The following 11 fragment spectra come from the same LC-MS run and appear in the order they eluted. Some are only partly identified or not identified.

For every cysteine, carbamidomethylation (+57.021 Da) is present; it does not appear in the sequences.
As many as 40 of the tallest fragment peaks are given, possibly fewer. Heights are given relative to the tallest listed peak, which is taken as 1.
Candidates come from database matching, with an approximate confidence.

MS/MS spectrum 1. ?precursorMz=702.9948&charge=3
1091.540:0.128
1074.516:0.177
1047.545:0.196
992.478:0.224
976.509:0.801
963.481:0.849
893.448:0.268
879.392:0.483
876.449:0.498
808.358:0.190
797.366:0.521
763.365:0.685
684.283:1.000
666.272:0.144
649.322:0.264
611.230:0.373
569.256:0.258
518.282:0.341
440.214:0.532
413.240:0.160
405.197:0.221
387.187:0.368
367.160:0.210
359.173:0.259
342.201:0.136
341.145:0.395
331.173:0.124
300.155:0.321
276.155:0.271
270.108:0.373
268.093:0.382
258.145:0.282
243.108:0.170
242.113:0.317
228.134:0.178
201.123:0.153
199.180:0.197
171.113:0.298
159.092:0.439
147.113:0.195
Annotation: y1 +K at 147.113, y2 +E at 276.155, y3 +E at 405.197, b2 +EK at 258.145, b6 2+ at 359.173, y3-H2O at 387.187
Interpretation: EKDKTDGEENSEQIVEEK (0.80)
Neutral mass: 2105.963 Da

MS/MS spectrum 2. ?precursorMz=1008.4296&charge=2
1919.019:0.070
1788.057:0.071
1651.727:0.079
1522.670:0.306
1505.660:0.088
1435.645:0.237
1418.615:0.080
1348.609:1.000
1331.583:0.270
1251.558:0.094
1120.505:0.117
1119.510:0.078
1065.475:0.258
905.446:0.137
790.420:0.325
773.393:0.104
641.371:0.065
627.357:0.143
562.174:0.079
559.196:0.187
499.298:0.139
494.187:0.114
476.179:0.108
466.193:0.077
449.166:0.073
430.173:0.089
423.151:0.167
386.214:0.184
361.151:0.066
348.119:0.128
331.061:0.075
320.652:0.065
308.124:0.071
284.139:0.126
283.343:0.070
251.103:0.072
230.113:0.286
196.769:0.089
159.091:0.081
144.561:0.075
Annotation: none
Interpretation: unknown
Neutral mass: 2014.845 Da

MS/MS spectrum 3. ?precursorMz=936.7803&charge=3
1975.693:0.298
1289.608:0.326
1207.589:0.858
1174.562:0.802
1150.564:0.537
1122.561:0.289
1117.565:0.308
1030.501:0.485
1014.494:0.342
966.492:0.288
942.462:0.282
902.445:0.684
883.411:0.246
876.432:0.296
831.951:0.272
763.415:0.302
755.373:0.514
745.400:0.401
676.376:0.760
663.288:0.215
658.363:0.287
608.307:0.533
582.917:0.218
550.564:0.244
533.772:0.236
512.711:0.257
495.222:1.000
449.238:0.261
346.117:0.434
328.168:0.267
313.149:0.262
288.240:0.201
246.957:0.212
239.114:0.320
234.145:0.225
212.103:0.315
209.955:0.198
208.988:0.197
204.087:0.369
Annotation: none
Interpretation: unknown
Neutral mass: 2807.319 Da

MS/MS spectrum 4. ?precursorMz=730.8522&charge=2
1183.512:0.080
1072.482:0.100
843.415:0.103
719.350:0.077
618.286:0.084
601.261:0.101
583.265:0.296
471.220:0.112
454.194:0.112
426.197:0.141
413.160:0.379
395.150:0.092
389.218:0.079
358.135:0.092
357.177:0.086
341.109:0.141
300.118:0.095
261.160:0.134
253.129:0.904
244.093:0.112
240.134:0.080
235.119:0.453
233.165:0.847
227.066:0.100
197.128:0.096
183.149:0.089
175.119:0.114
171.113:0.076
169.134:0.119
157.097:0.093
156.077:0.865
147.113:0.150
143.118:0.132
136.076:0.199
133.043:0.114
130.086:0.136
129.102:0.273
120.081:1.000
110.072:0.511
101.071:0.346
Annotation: none
Interpretation: unknown
Neutral mass: 1459.690 Da

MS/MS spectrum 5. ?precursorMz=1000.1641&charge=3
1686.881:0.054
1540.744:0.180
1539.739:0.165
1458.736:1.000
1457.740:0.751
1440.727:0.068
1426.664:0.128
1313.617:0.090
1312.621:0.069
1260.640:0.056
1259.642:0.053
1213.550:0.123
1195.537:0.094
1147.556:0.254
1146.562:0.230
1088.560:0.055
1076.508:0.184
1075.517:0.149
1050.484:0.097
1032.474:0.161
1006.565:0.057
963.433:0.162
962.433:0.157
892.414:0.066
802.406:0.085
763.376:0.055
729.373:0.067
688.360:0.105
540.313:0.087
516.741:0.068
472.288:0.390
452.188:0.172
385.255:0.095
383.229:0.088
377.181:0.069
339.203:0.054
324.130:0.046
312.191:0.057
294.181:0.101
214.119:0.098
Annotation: none
Interpretation: unidentified
Neutral mass: 2997.470 Da

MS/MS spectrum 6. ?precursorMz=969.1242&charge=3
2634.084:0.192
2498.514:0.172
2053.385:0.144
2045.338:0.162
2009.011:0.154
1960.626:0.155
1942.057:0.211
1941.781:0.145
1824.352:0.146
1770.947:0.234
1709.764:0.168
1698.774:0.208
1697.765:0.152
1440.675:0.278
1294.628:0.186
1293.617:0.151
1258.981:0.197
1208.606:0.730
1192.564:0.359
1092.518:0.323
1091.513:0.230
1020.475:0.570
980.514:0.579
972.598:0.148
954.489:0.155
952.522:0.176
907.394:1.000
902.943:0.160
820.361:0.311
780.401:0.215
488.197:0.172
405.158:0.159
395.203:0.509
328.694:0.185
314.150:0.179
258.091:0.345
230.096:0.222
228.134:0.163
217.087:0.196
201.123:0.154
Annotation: none
Interpretation: none found
Neutral mass: 2904.351 Da

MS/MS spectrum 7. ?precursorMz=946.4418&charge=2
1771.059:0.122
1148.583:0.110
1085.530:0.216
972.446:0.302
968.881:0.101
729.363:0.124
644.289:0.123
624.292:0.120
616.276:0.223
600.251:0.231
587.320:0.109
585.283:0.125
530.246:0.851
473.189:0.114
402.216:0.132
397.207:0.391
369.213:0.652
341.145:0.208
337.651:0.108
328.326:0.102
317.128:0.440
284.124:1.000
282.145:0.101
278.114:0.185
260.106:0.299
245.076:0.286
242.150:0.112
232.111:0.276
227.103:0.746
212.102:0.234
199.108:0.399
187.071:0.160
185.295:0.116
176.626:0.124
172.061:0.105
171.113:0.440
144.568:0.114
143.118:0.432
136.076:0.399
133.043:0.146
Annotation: none
Interpretation: unassigned
Neutral mass: 1890.869 Da

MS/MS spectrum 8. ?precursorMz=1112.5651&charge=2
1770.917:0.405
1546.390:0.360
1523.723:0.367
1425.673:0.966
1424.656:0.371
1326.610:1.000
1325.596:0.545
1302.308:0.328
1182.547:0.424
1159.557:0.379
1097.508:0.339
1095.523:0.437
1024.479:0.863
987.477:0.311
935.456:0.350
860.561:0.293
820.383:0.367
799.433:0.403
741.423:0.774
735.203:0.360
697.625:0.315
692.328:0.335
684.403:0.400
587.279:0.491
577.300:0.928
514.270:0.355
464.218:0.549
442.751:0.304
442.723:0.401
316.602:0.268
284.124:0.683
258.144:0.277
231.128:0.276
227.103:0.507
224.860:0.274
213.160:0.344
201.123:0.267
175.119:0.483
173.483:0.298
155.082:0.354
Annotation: none
Interpretation: not identified
Neutral mass: 2223.116 Da

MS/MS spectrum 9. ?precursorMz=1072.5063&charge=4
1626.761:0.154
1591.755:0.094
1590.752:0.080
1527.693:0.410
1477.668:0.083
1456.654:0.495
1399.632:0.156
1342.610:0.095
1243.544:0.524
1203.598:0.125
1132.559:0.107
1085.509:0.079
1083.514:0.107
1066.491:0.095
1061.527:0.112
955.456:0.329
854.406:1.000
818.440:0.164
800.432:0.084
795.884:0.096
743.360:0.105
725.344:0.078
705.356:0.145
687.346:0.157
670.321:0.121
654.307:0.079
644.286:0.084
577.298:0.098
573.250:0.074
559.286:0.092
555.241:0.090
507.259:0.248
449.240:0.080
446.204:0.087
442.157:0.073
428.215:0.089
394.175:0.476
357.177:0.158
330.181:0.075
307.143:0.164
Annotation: none
Interpretation: none found
Neutral mass: 4285.996 Da

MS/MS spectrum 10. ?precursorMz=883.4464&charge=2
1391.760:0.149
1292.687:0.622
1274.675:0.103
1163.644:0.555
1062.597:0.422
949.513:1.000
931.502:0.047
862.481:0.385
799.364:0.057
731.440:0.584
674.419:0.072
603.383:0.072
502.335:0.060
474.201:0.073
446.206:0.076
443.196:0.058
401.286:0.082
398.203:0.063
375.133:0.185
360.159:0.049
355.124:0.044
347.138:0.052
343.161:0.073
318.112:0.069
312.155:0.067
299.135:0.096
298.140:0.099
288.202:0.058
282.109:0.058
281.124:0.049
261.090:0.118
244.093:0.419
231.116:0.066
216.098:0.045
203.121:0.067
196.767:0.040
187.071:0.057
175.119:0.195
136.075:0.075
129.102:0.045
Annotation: none
Interpretation: unassigned
Neutral mass: 1764.878 Da

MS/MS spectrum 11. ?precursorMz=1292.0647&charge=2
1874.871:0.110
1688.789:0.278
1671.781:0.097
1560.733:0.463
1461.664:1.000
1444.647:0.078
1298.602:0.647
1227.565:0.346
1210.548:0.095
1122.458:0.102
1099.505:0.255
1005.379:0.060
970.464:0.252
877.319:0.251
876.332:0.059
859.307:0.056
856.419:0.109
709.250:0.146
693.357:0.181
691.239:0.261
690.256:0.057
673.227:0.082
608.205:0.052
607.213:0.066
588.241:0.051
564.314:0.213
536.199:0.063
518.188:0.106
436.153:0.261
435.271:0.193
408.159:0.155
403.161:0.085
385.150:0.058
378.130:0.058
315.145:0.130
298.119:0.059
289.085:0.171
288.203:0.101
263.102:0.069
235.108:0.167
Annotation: none
Interpretation: unidentified
Neutral mass: 2582.115 Da

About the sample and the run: Biological source: Dicentrarchus labrax. Sample conditions: material: liver; time: 85 days of feeding. Proteins were cut into peptides with trypsin. The mass spectrometer was Q Exactive.